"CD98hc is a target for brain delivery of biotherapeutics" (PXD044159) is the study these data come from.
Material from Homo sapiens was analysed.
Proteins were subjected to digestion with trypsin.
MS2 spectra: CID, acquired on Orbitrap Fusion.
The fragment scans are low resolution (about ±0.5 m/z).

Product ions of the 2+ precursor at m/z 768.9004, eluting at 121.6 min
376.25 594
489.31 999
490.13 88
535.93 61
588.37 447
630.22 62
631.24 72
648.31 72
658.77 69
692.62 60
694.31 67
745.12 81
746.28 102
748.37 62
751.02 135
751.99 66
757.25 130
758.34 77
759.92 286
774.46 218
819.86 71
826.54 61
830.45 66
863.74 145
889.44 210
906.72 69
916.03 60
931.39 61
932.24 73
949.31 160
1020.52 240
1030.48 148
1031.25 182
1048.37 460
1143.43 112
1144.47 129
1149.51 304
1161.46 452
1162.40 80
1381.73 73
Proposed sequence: SNSVEMDWVLK(tmt)
Reliability: almost certain
Other contenders: -
Bond coverage: 7 of 10
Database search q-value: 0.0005
From protein: Heterogeneous nuclear ribonucleoprotein H2 (HNRNPH2, P55795)
Species: Homo sapiens
Residues the ladder does not order: S1-V4
Peak identities:
* 376.25 = y(1)
* 489.31 = y(2)
* 490.13 = y(2) isotope
* 588.37 = y(3)
* 630.22 = b(6)-H2O
* 631.24 = b(6)-NH3
* 648.31 = b(6)
* 745.12 = b(7)-H2O
* 746.28 = b(7)-NH3
* 759.92 = parent-H2O 2+
* 774.46 = y(4)
* 889.44 = y(5)
* 931.39 = b(8)-H2O
* 932.24 = b(8)-NH3
* 949.31 = b(8)
* 1020.52 = y(6)
* 1030.48 = b(9)-H2O
* 1048.37 = b(9)
* 1143.43 = b(10)-H2O
* 1144.47 = b(10)-NH3
* 1149.51 = y(7)
* 1161.46 = b(10)
* 1162.40 = b(10) isotope